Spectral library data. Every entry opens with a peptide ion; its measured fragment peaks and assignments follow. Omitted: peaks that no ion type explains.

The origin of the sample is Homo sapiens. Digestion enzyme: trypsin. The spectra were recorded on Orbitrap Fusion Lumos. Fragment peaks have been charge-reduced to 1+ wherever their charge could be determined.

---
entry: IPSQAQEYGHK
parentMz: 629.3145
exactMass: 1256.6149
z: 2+
m_z: [136.076,147.113,183.149,211.144,313.151,341.193,426.234,515.242,761.359,832.394,943.428,960.453,974.457,1047.486,1111.515,1126.525,1144.538,1257.622]
intensity: [108,191,219,201,157,101,147,117,318,944,235,462,211,2146,333,950,7207,10000]
ion: ["immonium Y","y1","a2","b2","internal-PSQ","y3","b4","y9-H2O++","y6","y7","y8-NH3","y8","b9","y9","b10","y10-H2O","y10","precursor"]
Certainty: 99%

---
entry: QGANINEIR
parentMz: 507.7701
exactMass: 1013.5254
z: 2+
m_z: [158.092,168.077,175.119,186.088,240.098,257.125,288.204,354.142,417.247,467.228,531.291,644.376,709.331,741.386,758.420,829.457,886.479]
intensity: [994,1120,5833,2148,1204,708,4538,3249,2027,1854,10000,3756,1723,948,4545,3419,4054]
ion: ["a2","b2-H2O","y1","b2","b3-NH3","b3","y2","b4-NH3","y3","b5-NH3","y4","y5","b7-H2O","y6-NH3","y6","y7","y8"]
Certainty: 99%